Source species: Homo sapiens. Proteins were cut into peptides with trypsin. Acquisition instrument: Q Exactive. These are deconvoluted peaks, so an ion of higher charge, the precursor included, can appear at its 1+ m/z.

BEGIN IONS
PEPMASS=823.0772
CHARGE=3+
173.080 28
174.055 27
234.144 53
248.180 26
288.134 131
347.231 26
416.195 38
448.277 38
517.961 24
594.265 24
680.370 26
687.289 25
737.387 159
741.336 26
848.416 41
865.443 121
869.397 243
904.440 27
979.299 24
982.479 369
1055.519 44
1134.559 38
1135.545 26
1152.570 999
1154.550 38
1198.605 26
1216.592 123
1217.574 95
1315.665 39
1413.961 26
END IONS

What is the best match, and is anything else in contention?
KAFC[+57.0215]SFQIYAVPW[+3.9949]QGTMTLSK (0.90)

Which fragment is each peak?
m/z 234.144: y2
m/z 347.231: y3
m/z 448.277: y4
m/z 680.370: y6
m/z 737.387: y7
m/z 865.443: y8
m/z 1055.519: y9
m/z 1152.570: y10
m/z 1134.559: y19++
m/z 594.265: b5
m/z 741.336: b6
m/z 869.397: b7
m/z 982.479: b8
m/z 1216.592: b10
m/z 1315.665: b11
m/z 848.416: y8-NH3
m/z 1135.545: y10-NH3
m/z 288.134: int. PW[+3.9949]
m/z 416.195: int. PW[+3.9949]Q

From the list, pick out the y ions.
y2, y3, y4, y6, y7, y8, y9, y10 and y19.

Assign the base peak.
m/z: 1152.570 | Ion: y10 | Description: the last 10 residues (PWQGTMTLSK), charge 1+

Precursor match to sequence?
Calculation gives m/z 823.0765, hence an error of +0.9 ppm.